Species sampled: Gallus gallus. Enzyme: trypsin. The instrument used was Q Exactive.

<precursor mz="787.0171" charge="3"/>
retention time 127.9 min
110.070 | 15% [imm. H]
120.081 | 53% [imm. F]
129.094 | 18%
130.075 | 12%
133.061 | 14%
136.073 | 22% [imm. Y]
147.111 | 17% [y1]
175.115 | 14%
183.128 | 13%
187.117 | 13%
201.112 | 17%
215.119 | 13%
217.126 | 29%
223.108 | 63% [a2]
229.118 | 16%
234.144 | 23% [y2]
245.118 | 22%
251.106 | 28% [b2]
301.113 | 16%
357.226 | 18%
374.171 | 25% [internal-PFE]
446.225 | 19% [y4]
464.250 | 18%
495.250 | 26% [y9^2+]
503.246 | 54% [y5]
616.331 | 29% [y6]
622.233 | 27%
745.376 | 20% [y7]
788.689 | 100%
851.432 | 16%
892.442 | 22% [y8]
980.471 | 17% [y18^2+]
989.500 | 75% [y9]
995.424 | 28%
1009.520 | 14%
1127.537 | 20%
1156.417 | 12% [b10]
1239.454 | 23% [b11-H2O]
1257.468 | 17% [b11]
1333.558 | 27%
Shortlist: {"SYC(mmts)FSGHNVDTLPFEIGPDSK": "very strong, 99%"}
PTMs: methylthio (MMTS) blocking on C3; Theoretical neutral mass: 2358.0297 Da; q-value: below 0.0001